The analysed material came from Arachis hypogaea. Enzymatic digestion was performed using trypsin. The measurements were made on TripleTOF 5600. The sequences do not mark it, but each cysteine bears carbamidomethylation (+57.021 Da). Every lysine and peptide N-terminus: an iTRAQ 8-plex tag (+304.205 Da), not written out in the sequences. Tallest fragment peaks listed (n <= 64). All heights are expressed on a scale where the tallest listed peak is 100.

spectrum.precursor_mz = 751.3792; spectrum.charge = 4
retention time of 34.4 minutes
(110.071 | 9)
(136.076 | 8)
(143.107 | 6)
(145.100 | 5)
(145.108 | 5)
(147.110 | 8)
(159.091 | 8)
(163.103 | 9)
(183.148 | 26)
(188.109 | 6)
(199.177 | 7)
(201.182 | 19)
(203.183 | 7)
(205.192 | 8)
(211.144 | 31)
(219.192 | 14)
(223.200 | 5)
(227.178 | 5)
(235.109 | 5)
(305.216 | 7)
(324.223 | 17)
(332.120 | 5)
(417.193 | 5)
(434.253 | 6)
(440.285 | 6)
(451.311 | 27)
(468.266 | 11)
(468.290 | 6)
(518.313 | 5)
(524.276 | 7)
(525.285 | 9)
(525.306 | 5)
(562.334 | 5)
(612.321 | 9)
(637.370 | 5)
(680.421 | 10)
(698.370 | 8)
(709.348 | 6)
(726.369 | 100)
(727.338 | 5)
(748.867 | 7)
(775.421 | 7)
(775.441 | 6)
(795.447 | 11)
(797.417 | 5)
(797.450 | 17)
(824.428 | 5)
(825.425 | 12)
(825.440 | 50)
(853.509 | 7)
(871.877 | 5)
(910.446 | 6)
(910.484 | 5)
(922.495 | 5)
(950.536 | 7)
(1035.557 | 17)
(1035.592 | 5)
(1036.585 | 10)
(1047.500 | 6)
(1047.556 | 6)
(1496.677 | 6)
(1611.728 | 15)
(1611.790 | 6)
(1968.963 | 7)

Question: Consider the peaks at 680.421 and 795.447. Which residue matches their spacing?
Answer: Observed difference: 115.026. Matching residue: aspartate (D). Residue mass: 115.027.

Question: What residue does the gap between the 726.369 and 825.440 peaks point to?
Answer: Delta = 99.071; match: valine (V) (residue mass 99.068).

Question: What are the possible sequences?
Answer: YGSNVPLLLMNSFNTHDDTQK
Confidence in the match: high, 99%

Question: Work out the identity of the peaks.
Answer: b4 726.369, b5 825.440, int. PL 211.144, y1 451.311, int. PL-28 183.148, a5 797.450, y4 795.447, y3 680.421, imm. H 110.071, b3 612.321, imm. Y 136.076, y6^2 524.276, y10^2 748.867, y6 1047.556, a1 440.285, b4-17 709.348, b2 525.306, b6 922.495, int. LL 227.178, y5 910.484, int. SF 235.109, b7 1035.592